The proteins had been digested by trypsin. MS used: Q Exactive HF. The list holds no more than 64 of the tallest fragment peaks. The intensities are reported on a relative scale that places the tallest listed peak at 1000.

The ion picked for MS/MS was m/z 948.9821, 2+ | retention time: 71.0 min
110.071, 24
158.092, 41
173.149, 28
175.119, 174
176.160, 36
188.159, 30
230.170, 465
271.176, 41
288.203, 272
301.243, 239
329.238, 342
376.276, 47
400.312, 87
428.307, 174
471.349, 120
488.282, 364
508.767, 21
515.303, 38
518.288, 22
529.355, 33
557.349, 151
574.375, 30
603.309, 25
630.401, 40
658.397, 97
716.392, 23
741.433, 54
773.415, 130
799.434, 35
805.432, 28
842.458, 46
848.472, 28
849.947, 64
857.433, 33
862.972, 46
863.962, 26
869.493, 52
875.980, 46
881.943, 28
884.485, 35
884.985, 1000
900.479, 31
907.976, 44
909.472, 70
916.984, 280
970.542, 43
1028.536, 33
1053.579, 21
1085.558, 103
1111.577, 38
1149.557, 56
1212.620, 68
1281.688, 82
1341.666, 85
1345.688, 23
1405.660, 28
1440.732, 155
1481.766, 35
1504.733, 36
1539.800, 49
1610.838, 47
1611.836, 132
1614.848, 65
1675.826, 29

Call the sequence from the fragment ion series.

Converting the precursor at m/z 948.9821 (2+) to neutral mass gives 1895.950 Da.

Stepping through the y ions from the C-terminus, beginning from water plus a proton (19.018):
y1 175.119: +156.101 = R
y2 288.203: +113.084 = L/I
y4 488.282: +200.079 = a mass that would fit A + E, or C + P
y5 603.309: +115.027 = D
y6 716.392: +113.083 = L/I
From: last y ion; to: whole peptide (MH+); difference: 1180.56 = an unassigned stretch

b ladder, starting at 1.007 for a proton, read from the N-terminus:
b1 329.238: +328.231 = V with the terminal +229.16
b2 428.307: +99.069 = V
b3 557.349: +129.042 = E
b4 658.397: +101.048 = T
b5 805.432: +147.035 = M(+15.99)

From b 805.432, y 716.392 and the neutral mass: 376.14 = an unassigned stretch

Sequence with mass gaps: [TMT6plex]-VVETM[Oxidation][376.14]LD[200.079]LR. I and L are not distinguished.

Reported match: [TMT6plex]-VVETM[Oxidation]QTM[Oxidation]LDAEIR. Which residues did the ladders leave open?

Gap 376.14 -> QTM[Oxidation] (376.142)
Gap 200.079 -> AE (200.080)
Its calculated mass is 1895.954 Da, and the precursor gives 1895.950.

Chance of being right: 0.99
Labelled peaks: 230.170 = intact tag | 488.282 = y4 | 329.238 = b1 | 916.984 = prec-CH4SO++ | 288.203 = y2 | 301.243 = a1 | 175.119 = y1 | 428.307 = b2 | 557.349 = b3 | 658.397 = b4 | 400.312 = a2 | 741.433 = b5-CH4SO | 869.493 = b6-CH4SO | 970.542 = b7-CH4SO | 158.092 = y1-NH3 | 271.176 = y2-NH3 | 630.401 = a4 | 1504.733 = y13-CH4SO | 799.434 = y7-CH4SO | 1028.536 = y9-CH4SO | 529.355 = a3 | 900.479 = y8-CH4SO | 805.432 = b5 | 1405.660 = y12-CH4SO | 603.309 = y5 | 1345.688 = b10-CH4SO | 716.392 = y6